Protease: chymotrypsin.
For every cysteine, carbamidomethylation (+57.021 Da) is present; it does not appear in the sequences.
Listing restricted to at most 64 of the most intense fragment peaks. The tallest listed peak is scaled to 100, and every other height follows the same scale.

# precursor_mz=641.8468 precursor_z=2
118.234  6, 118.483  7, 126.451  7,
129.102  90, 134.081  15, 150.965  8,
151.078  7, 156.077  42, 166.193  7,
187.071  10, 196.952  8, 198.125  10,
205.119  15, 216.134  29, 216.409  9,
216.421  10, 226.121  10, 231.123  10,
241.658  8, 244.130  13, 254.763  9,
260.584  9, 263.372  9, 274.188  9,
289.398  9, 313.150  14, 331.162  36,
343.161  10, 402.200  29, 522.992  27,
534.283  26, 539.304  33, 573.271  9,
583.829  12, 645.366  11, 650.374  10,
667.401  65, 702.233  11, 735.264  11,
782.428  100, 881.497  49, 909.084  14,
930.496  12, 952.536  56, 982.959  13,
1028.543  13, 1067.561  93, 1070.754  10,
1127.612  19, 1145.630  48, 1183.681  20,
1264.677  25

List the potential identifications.
SKDAVDKQRVH
Posterior probability: 99%

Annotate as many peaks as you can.
mz,ion
156.077,y1
187.071,internal DA
198.125,b2-H2O
216.134,b2
244.130,internal KD
313.150,b3-H2O
331.162,b3
402.200,b4
534.283,y9²⁺
539.304,y4
650.374,y5-NH3
667.401,y5
782.428,y6
881.497,y7
952.536,y8
1028.543,b9
1067.561,y9
1127.612,b10

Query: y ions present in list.
y1, y4, y5, y6, y7, y8 and y9.

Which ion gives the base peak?
The peak at m/z 782.428 comes from y6, that is, the last 6 residues (DKQRVH), charge 1+.

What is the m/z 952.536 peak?
m/z 952.536 is assigned as y8, that is, the last 8 residues (AVDKQRVH), charge 1+.